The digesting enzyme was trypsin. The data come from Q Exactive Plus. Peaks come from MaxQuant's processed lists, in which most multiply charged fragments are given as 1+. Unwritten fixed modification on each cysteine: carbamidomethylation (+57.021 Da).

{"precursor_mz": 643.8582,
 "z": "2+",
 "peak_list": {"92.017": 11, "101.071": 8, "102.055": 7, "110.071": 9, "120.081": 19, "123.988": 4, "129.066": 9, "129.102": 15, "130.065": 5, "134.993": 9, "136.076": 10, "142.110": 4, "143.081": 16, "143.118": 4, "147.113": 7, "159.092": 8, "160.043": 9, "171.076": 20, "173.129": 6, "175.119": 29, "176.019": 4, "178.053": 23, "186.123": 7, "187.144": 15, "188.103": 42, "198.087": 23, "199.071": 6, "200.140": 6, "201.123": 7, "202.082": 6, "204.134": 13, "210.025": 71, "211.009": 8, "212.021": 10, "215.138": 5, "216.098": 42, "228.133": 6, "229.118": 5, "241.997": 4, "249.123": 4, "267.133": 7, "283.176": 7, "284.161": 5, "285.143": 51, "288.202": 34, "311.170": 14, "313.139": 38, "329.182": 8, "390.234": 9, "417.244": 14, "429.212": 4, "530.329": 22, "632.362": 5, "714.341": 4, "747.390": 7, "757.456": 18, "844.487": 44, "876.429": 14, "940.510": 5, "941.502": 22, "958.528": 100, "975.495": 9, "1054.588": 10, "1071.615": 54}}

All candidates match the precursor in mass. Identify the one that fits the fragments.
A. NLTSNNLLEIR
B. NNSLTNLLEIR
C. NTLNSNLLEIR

Result: C, NTLNSNLLEIR. b and y ions matched: 8 for A, 6 for B and 10 for C.

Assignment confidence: 99%
Assignments: 175.119: y1 | 288.202: y2 | 417.244: y3 | 530.329: y4 | 757.456: y6 | 844.487: y7 | 958.528: y8 | 1071.615: y9 | 216.098: b2 | 329.182: b3 | 941.502: y8-NH3 | 1054.588: y9-NH3 | 198.087: b2-H2O | 199.071: b2-NH3 | 311.170: b3-H2O | 188.103: a2 | 187.144: int(TL-CO) | 200.140: int(LN-CO) | 202.082: int(NS) | 215.138: int(TL) | 228.133: int(LN) | 429.212: int(LNSN) | 102.055: E immonium